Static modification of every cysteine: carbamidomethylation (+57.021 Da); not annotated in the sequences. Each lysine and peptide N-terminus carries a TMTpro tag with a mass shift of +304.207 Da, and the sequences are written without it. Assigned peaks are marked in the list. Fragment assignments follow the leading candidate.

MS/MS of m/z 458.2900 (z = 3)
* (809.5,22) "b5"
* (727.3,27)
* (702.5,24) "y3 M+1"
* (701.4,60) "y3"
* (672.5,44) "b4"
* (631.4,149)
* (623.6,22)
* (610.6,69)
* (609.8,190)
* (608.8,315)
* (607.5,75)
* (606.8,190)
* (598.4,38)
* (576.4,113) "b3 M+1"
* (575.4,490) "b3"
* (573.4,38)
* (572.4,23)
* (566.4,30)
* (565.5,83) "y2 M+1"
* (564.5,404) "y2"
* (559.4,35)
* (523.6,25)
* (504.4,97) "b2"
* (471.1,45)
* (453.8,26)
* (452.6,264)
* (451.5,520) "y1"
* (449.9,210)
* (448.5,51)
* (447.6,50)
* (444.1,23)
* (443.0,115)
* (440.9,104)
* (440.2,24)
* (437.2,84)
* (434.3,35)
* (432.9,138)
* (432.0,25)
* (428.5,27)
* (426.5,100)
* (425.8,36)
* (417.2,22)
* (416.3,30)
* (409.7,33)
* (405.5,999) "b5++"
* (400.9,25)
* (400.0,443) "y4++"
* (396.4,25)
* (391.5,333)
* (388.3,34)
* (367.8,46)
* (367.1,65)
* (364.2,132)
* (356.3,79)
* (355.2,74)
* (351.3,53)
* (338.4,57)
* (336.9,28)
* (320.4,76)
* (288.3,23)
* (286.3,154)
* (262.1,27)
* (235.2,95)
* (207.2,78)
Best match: QAAPHLK 99%
Modified residues: only the fixed ones
Chemical formula: C50[13C]14H107N13[15N]4O15
Precursor error: -0.1 ppm
Cleavages seen: 5 of 6
Taxon: Homo sapiens
Neutral mass: 1371.848 Da

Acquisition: Organism: Homo sapiens. Urea lysis, reduction/alkylation, LysC/trypsin digestion, TMTpro 16-plex labelling, high-pH RP fractionation (24 proteome fractions; Fe-NTA then TiO2 phosphoenrichment), nanoLC C18 120 min on Orbitrap Fusion Lumos, SPS-MS3 for proteome, HCD MS2 for phosphoproteome. Recorded for this sample: material: cultured cells; health: pancreatic ductal adenocarcinoma (KRAS mutant); extract: total peptides (global proteome); multiplexed conditions: SCH772984 1 uM vs vehicle (DMSO), 1 h and 24 h; fraction: 8. Proteins were subjected to digestion with trypsin. Mass spectrometer Orbitrap Fusion Lumos, fragmentation CID. Fragments were measured at unit resolution, so match them within 0.5 m/z.